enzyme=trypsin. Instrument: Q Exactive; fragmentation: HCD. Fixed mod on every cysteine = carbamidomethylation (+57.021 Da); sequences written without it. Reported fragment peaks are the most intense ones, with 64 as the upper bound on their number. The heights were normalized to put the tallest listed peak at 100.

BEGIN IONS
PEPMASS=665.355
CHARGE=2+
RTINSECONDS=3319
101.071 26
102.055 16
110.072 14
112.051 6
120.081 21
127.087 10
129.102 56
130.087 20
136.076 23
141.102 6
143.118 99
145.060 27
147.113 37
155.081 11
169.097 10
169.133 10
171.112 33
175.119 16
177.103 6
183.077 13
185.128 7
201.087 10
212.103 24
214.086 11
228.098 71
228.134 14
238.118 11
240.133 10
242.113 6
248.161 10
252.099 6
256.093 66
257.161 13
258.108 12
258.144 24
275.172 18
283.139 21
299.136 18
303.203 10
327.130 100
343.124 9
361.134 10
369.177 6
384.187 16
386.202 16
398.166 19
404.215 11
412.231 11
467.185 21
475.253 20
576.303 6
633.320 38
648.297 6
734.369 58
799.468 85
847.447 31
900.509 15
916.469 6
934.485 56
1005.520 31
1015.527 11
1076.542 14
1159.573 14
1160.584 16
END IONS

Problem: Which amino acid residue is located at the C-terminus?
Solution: The residue is lysine (K).

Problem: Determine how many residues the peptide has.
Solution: It contains 14 residues.

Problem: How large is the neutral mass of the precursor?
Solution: Result 1328.695 Da; calc: (m/z − 1.00728) × 2.

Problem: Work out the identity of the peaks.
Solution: {"147.113": "y1+ +K", "303.203": "y3+ +GV", "799.468": "y8+", "900.509": "y9+ +T", "171.112": "b2+ +GI", "228.134": "b3+ +G", "129.102": "y1-H2O+", "130.087": "y1-NH3+", "143.118": "a2+", "240.133": "int IGS-H2O", "258.144": "int IGS", "361.134": "int GSDT", "384.187": "int PGTQ", "101.071": "Q immonium"}

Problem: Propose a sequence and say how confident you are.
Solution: GIGSDTPGTQLGVK
How sure: 99%

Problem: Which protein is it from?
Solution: Uncharacterized protein (D9Q98_002274, A0A9D4TWJ1), residues 209 to 222.

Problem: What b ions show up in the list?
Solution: b2 and b3.